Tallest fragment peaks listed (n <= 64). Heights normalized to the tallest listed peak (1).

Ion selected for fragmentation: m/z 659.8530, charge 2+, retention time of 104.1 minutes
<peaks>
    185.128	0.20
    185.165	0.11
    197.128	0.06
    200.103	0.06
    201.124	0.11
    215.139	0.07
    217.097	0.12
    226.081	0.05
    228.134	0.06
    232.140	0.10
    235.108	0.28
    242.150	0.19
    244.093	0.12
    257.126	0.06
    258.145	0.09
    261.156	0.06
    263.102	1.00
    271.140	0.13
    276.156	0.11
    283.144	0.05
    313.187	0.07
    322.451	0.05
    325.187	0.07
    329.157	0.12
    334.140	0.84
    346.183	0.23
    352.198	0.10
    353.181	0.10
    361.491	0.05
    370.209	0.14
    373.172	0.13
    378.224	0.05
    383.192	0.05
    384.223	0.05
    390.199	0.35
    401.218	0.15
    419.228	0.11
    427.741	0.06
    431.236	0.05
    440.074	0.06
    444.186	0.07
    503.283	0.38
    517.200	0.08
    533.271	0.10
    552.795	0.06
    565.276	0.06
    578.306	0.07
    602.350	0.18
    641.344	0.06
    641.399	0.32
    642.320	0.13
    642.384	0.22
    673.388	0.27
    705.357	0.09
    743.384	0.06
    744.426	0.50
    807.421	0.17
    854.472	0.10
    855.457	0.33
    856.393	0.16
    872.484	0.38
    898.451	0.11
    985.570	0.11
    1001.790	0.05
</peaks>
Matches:
1. FDAIQAAVINEK - almost certain, 99%
PTMs: none
Chemical formula: C59H95N15O19
Precursor error: -1.1 ppm
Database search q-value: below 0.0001
From protein: DegT/DnrJ/EryC1/StrS family protein (CT1477, Q8KCE5)
Position in protein: 236-247
Explained peaks:
263.102,b2
334.140,b3
744.426,y7
503.283,y4
872.484,y8
390.199,y3
855.457,y8-NH3
235.108,a2
673.388,y6
185.128,internal AI
242.150,internal IQ
602.350,y5
370.209,internal QAAV
271.140,internal QAA
373.172,y3-NH3
244.093,internal NE
276.156,y2
985.570,y9
854.472,y8-H2O
258.145,y2-H2O
313.187,internal AIQ
427.741,y8-H2O²⁺
228.134,internal IN
200.103,internal QA
384.223,internal AIQA
226.081,internal NE-H2O

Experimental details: Material from Chlorobaculum tepidum TLS was analysed. Conditions of this sample: material: whole cell lysate; time: 40 hours post incubation. The proteins underwent trypsin digestion. Fragmentation was carried out by HCD.